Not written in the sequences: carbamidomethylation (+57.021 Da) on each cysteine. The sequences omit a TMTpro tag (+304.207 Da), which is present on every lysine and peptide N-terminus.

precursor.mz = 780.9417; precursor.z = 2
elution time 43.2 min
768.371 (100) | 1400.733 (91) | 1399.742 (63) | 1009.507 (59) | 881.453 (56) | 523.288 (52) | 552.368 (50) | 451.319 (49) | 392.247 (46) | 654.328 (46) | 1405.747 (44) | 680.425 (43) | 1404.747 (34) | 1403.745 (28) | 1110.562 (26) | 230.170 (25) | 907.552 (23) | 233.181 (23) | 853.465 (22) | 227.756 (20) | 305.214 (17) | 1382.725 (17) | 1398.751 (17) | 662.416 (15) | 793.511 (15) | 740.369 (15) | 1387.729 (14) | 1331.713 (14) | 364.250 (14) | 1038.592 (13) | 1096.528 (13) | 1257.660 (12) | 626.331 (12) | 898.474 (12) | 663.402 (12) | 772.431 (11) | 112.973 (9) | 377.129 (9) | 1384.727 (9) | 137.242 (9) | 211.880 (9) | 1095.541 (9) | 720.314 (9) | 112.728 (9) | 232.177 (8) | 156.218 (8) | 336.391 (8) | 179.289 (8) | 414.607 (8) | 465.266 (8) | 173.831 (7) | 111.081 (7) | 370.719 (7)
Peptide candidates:
1) SMMNLQTK | secure, 99%
PTMs: only the fixed ones | Elemental formula: C54[13C]14H119N13[15N]4O19S2 | Monoisotopic mass: 1559.8661 Da | Error: +1.8 ppm | Bonds covered: 7 of 7 | Residues whose order the peaks leave open: none
Explained peaks:
768.371 (100) = b4 | 1400.733 (91) = ? | 1399.742 (63) = ? | 1009.507 (59) = b6 | 881.453 (56) = b5 | 523.288 (52) = b2 | 552.368 (50) = y2 | 451.319 (49) = y1 | 392.247 (46) = b1 | 654.328 (46) = b3 | 1405.747 (44) = ? | 680.425 (43) = y3 | 1404.747 (34) = ? | 1403.745 (28) = ? | 1110.562 (26) = b7 | 230.170 (25) = ? | 907.552 (23) = y5 | 233.181 (23) = ? | 853.465 (22) = a5 | 227.756 (20) = ? | 305.214 (17) = cleaved tag | 1382.725 (17) = ? | 1398.751 (17) = ? | 662.416 (15) = y3-18 | 793.511 (15) = y4 | 740.369 (15) = ? | 1387.729 (14) = ? | 1331.713 (14) = ? | 364.250 (14) = a1 | 1038.592 (13) = y6 | 1096.528 (13) = ? | 1257.660 (12) = ? | 626.331 (12) = a3 | 898.474 (12) = ? | 663.402 (12) = y3-17 | 772.431 (11) = precursor-17(2+) | 112.973 (9) = ? | 377.129 (9) = int(MMN) | 1384.727 (9) = ? | 137.242 (9) = ? | 211.880 (9) = ? | 1095.541 (9) = ? | 720.314 (9) = ? | 112.728 (9) = ? | 232.177 (8) = ? | 156.218 (8) = ? | 336.391 (8) = ? | 179.289 (8) = ? | 414.607 (8) = ? | 465.266 (8) = ? | 173.831 (7) = ? | 111.081 (7) = ? | 370.719 (7) = ?

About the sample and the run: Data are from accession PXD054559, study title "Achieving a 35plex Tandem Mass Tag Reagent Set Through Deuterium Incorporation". The origin of the sample is Homo sapiens. The proteins underwent trypsin digestion. The spectra were recorded with HCD fragmentation.